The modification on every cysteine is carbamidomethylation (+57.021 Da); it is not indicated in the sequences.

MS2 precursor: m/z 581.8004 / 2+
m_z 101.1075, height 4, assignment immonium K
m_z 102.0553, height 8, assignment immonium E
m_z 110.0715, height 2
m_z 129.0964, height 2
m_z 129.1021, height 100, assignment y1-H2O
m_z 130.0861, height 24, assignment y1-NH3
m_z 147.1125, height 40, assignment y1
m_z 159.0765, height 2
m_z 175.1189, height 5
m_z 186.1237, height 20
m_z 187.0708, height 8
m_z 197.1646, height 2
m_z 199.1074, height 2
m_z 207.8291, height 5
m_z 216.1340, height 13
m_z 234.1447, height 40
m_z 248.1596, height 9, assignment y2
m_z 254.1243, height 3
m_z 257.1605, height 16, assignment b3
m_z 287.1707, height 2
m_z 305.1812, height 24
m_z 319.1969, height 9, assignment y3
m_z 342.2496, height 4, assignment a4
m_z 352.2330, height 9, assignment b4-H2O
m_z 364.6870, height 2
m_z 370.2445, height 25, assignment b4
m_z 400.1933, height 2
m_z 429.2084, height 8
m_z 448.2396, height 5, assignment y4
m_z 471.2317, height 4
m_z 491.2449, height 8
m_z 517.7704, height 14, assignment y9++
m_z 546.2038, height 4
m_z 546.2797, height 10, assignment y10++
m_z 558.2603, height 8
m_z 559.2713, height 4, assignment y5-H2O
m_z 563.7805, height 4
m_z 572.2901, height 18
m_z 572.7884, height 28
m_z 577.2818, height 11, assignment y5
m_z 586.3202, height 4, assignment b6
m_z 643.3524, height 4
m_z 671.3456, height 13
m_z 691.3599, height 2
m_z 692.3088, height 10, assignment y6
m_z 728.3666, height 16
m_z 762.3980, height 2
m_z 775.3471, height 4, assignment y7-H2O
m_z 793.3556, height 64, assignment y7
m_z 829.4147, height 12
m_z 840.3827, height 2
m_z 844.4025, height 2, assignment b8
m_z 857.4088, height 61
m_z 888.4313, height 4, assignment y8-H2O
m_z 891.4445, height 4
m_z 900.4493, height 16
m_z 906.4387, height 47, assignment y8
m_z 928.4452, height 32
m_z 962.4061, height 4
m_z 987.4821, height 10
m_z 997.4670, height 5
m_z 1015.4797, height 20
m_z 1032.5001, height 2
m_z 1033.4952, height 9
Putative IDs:
#1 AGKITDEEATK (firm)
Formula: C48H83N13O20
Error: -1.3 ppm
Share of listed intensity explained: 50%
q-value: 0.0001
Source protein: ATP-dependent 6-phosphofructokinase, muscle type (PFKM, P08237)
Location: 142-152
Order not shown by the fragments: none

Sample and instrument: Taxon: Homo sapiens. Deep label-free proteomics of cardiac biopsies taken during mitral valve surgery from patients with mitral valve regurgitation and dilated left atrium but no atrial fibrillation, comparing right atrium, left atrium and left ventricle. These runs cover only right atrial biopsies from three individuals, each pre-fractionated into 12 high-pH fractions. Conditions of this sample: material: right atrium biopsy; clinical group: mitral valve regurgitation; fraction: 5. The proteins underwent trypsin digestion. MS instrument: Q Exactive | fragmentation: HCD.